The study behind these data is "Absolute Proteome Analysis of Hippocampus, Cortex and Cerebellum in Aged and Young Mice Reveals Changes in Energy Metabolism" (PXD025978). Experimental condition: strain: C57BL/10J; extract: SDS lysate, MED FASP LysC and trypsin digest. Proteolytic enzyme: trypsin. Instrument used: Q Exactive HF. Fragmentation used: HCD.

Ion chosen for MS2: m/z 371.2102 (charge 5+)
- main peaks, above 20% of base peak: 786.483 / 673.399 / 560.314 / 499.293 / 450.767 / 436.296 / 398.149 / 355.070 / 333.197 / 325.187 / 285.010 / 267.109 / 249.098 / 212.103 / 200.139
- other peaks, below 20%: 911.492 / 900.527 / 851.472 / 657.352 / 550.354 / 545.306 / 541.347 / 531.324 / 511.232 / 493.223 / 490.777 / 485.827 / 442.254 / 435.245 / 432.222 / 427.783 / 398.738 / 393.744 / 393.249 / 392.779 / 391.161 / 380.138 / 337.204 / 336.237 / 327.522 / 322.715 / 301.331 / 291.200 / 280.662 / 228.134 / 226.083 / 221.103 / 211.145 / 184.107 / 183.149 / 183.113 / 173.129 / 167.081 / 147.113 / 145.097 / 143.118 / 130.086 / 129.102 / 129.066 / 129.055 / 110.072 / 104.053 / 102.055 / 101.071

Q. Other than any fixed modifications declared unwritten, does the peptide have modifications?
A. No, there is none to report.

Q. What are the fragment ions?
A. y1+ 147.113, y5++ 336.237, y6++ 392.779, y7++ 436.296, y7+++ 291.200, y8++ 485.827, y9++ 550.354, b2+ 267.109, b3+ 398.149, b4+ 511.232, y1-H2O+ 129.102, y1-NH3+ 130.086, y7-NH3++ 427.783, b2-H2O+ 249.098, b3-H2O+ 380.138, b4-H2O+ 493.223, a1+ 102.055, immonium Q 101.071, immonium M 104.053, immonium H 110.072

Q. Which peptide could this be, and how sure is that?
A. EHMIQNEVSILRRVK
Match confidence: very strong, 99%
Probably co-isolated: LPNLLGRAEK (3+), giving b2+ 211.145, b3+ 325.187, y5+ 560.314, y6+ 673.399, y7+ 786.483, y8+ 900.527